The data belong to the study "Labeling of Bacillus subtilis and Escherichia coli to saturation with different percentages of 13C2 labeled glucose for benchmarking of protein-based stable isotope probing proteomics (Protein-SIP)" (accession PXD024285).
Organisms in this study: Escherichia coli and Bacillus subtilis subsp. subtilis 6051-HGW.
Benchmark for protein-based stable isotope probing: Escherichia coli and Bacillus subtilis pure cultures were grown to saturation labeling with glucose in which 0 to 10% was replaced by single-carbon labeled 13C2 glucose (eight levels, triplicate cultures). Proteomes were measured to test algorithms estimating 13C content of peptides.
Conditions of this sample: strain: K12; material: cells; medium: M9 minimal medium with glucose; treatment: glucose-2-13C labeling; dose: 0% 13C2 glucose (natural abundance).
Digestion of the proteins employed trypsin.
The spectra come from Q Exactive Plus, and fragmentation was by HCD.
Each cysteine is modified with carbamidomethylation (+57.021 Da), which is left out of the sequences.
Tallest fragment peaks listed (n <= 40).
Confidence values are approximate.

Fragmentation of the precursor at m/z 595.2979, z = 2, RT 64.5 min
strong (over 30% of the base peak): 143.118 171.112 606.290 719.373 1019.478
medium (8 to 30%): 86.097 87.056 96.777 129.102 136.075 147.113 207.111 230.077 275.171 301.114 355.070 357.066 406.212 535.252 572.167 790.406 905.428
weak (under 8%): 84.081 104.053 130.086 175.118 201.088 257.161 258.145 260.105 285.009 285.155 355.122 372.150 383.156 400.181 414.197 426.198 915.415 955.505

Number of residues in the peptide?
It has 11 residues.

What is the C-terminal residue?
The residue is lysine (K).

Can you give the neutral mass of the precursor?
Using (m/z − 1.00728) × 2, the mass is 1188.581 Da.

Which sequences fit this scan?
AVNDAIAEMQK (prob. 99%)

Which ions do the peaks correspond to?
imm K-NH3 (84.081), imm L/I (86.097), imm N (87.056), imm M (104.053), y1-H2O (129.102), y1-NH3 (130.086), a2 (143.118), y1 (147.113), b2 (171.112), internal AE (201.088), internal ND (230.077), a3 (257.161), y2-NH3 (258.145), internal MQ (260.105), y2 (275.171), b3 (285.155), internal NDA (301.114), b4-NH3 (383.156), b4 (400.181), y3 (406.212), internal NDAI (414.197), y4 (535.252), y5 (606.290), y6 (719.373), y7 (790.406), y8 (905.428), b9 (915.415), y9 (1019.478)

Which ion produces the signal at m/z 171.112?
m/z 171.112 = b2; the first 2 residues (AV), charge 1+.

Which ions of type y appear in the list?
y1, y2, y3, y4, y5, y6, y7, y8 and y9.

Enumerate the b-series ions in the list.
b2, b3, b4 and b9.